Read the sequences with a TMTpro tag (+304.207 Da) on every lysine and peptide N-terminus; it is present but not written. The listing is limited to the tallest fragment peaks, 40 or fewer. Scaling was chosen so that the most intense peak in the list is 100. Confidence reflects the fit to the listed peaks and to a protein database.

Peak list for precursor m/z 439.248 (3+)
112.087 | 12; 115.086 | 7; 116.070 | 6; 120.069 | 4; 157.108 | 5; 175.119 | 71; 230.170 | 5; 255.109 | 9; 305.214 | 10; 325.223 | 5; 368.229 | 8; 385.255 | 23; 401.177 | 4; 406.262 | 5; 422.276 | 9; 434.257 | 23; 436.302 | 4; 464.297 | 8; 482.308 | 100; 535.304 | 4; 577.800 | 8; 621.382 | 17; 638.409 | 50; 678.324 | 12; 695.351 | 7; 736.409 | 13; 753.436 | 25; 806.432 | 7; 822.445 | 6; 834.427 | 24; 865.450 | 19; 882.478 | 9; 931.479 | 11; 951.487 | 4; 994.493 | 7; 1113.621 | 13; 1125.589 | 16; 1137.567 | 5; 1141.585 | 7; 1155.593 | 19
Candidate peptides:
#1 EEDRPPLR, probability 0.99
Calculated monoisotopic mass: 1314.7217 Da | Share of listed intensity explained: 76% | Bond coverage: 6 of 7 | From protein: Coatomer subunit beta (Copb1, Q9JIF7) | Location: 536-543 | Taxon: Mus musculus | Neutral mass: 1314.722 Da | Stretches of unproven order: P6-L7
Labelled peaks: imm(R-NH3) = 112.087, y1-H2O = 157.108, y1 = 175.119, whole tag = 305.214, y3-NH3 = 368.229, y3 = 385.255, internal EDR = 401.177, a1 = 406.262, b1 = 434.257, y4-H2O = 464.297, y4 = 482.308, a2 = 535.304, y5-NH3 = 621.382, y5 = 638.409, b3 = 678.324, y6-NH3 = 736.409, y6 = 753.436, a4 = 806.432, b4 = 834.427, y7-NH3 = 865.450, y7 = 882.478, b5 = 931.479

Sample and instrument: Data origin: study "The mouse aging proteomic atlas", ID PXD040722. The sample analysed here came from Mus musculus. Experimental condition: strain: C57BL/6J; genotype: wild type; mixed in run: ages 6, 15, 24 and 30 months. The digestion used trypsin. Note that the instrument was Orbitrap Fusion Lumos.